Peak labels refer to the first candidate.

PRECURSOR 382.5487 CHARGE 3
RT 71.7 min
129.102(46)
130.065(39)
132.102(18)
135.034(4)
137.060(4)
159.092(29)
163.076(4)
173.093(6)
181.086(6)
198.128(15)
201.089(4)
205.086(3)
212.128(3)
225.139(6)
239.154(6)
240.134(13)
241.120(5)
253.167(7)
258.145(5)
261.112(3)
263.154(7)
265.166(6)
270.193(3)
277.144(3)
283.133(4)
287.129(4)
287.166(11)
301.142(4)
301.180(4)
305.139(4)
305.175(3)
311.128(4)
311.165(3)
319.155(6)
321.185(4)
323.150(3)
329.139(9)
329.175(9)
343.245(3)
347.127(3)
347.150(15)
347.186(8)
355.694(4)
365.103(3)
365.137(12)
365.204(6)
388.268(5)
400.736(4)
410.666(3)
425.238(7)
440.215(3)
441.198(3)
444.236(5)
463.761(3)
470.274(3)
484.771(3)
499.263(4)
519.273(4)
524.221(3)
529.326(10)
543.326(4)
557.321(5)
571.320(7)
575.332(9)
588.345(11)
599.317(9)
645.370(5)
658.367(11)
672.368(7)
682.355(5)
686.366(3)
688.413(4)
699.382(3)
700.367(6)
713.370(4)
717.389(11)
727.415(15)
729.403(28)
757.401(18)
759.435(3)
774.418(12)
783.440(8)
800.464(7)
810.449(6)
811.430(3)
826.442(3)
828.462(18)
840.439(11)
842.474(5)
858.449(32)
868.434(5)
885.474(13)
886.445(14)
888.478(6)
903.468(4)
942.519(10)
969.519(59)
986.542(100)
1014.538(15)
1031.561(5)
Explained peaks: 986.542 -> a8, 159.092 -> Imm-W, 132.102 -> y1, 828.462 -> b7, 727.415 -> b6, 1014.538 -> b8, 240.134 -> b2-H2O, 575.332 -> y4, 329.175 -> b3, 571.320 -> b5, 800.464 -> a7, 888.478 -> y7, 810.449 -> b7-H2O, 258.145 -> b2, 241.120 -> b2-NH3, 557.321 -> y4-H2O, 355.694 -> b6-NH3(2+), 688.413 -> y5, 499.263 -> b8-NH3(2+), 811.430 -> b7-NH3, 440.215 -> b4-H2O, 311.165 -> b3-H2O, 441.198 -> b4-NH3
Assignment: KEAELRTWI
Certainty: 99%
PTMs: none | Molecular formula: C52H84N14O15 | Monoisotopic mass: 1144.6241 Da | Error: +0.2 ppm | Protein: Calponin-2 (CNN2, Q99439) | Location: 30-38 | Precursor neutral mass: 1144.624 Da | Order taken from the database: K1-E2

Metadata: The sample derives from Homo sapiens. Conditions of this sample: material: primary tumor tissue (large intestine); clinical group: mucinous adenocarcinoma; extract: HLA class I peptides (W6/32 immunoprecipitation). Proteolytic digestion was not part of the sample preparation. The mass spectrometer was Orbitrap Ascend.